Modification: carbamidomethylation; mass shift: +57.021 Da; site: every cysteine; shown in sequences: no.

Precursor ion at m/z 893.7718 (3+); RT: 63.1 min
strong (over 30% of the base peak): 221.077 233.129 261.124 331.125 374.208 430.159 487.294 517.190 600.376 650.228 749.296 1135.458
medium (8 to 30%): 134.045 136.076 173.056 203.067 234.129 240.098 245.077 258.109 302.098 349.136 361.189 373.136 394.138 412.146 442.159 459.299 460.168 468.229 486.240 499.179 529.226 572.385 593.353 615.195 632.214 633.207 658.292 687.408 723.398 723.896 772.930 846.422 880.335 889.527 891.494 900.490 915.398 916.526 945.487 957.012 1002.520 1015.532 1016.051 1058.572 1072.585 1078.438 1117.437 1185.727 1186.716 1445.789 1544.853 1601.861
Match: PYLLISTQIRMEVGPTMVGDEQSD
Chance of being right: 0.99
Mods: none
Chemical formula: C115H187N29O40S2
Precursor mass error: +0.2 ppm
Explained intensity: 78%
From protein: GTP cyclohydrolase 1 feedback regulatory protein (GCHFR, P30047)
Fragment matches:
  134.045 y1+
  136.076 immonium Y
  173.056 internal GD
  203.067 y2-H2O+
  221.077 y2+
  233.129 a2+
  240.098 internal EQ-H2O
  245.077 internal DE
  258.109 internal EQ
  261.124 b2+
  302.098 internal GDE
  331.125 y3-H2O+
  349.136 y3+
  373.136 internal DEQ
  374.208 b3+
  430.159 internal GDEQ
  459.299 a4+
  460.168 y4-H2O+
  486.240 internal PTMVG
  487.294 b4+
  572.385 a5+
  593.353 b10++
  600.376 b5+
  632.214 y6-H2O+
  633.207 y6-NH3+
  650.228 y6+
  687.408 b6+
  723.398 b12++
  723.896 b12++ iso1
  749.296 y7+
  772.930 b13++
  880.335 y8+
  891.494 b16-H2O++
  900.490 b16++
  957.012 b17-H2O++
  1078.438 y10+
  1135.458 y11+
  1445.789 b12+
  1544.853 b13+
  1601.861 b14+

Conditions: The sample was prepared from Homo sapiens. The data were collected using HCD fragmentation.